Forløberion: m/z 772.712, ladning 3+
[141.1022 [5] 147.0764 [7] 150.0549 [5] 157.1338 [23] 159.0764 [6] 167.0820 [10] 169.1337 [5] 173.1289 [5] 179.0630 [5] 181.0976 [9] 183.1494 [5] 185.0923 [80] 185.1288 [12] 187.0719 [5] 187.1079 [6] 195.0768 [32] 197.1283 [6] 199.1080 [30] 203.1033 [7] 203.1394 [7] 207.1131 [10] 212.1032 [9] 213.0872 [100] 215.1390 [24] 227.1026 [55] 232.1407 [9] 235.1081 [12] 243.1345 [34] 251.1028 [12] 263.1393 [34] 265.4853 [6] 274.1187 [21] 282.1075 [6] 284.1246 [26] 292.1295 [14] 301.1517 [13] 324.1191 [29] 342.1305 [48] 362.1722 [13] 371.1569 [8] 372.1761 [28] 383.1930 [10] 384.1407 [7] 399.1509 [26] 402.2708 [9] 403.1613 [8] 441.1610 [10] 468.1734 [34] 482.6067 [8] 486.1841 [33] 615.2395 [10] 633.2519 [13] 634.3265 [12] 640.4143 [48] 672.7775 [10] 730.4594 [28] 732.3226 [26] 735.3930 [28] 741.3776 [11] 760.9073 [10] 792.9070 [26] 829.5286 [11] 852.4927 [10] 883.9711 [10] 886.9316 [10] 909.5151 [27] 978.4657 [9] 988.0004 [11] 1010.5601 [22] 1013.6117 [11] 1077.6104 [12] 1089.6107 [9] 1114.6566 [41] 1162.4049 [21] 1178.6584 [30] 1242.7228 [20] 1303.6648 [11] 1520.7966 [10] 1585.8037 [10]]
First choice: DPEGSFVDYQTTM(ox)VRTAKAIA
Posterior probability: 99%
Modifications: oxidation on M13 | Elemental formula: C100H158N26O35S | Calculated mass: 2315.1104 Da | Matched intensity: 61% | Cleavages seen: 13 of 20 | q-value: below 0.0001 | Source protein: Talin-1 (Tln1, P26039) | Residues: 1845-1865 | Species: Mus musculus | Observed mass: 2315.114 Da | Residues whose order the peaks leave open: D1-P2, Y9-Q10, T12-M13, R15-A17, K18-A19, I20-A21
Fragment annotation:
  213.09 b2+
  185.09 a2+
  227.10 int(PE)
  342.13 b3+
  1114.66 y11-CH4SO+
  468.17 b5-H2O+
  486.18 b5+
  195.08 b2-H2O+
  1178.66 y11+
  199.11 int(PE-CO)
  324.12 b3-H2O+
  735.39 y13++
  730.46 y7+
  284.12 int(PEG)
  399.15 b4+
  732.32 b7+
  792.91 y14++
  1242.72 y12-CH4SO+
  292.13 int(YQ)
  362.17 int(FVD)
  633.25 b6+
  235.11 int(SF)
  185.13 y2-H2O+
  1077.61 y10+
  988.00 y18++
  829.53 y8+
  1013.61 y10-CH4SO+
  760.91 y14-CH4SO++
  207.11 int(SF-CO)
  615.24 b6-H2O+
  402.27 y4+
  371.16 a4+
  203.14 y2+
  203.10 int(TT)
  159.08 int(EG-CO)
  187.07 int(EG)

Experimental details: Protease digestion: not performed. For these measurements the instrument was Q Exactive.